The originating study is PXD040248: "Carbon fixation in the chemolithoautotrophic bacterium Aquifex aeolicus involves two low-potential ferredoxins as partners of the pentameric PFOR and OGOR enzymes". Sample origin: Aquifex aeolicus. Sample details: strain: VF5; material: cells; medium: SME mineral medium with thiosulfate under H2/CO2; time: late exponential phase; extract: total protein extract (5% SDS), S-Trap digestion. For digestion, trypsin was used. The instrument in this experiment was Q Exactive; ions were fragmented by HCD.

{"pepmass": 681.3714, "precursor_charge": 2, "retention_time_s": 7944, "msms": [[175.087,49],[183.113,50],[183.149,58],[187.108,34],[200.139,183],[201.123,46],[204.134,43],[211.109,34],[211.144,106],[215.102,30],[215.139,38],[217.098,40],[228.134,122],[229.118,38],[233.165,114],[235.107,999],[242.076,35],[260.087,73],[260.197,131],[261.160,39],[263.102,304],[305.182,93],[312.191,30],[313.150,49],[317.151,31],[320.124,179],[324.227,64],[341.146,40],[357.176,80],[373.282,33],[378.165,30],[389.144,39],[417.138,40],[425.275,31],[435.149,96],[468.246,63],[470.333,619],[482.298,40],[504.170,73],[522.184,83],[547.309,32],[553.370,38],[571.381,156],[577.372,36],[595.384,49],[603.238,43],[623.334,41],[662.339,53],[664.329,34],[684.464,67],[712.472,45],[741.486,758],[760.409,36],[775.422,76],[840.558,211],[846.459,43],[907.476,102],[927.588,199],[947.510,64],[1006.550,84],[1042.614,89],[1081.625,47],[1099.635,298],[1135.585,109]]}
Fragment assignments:
183.15 internal-PL-CO
187.11 internal-SV
211.14 internal-PL
215.14 internal-LT
235.11 a2
242.08 internal-GDS-H2O
260.09 internal-GDS
260.20 y2
263.10 b2
312.19 internal-LTP
320.12 b3
324.23 internal-PLI
373.28 y3
417.14 b4-H2O
425.28 internal-LTPL
435.15 b4
470.33 y4
504.17 b5-H2O
522.18 b5
553.37 y5-H2O
571.38 y5
603.24 b6-H2O
684.46 y6
741.49 y7
840.56 y8
927.59 y9
1042.61 y10
1081.63 y11-H2O
1099.64 y11
Suggested sequence: DFGDSVGLTPLIK
Posterior probability: 99%
Modifications: none
Elemental formula: C62H100N14O20
Theoretical neutral mass: 1360.7238 Da
Bond coverage: 10 of 12
Precursor neutral mass: 1360.728 Da
Cleavage: one end was not made by the enzyme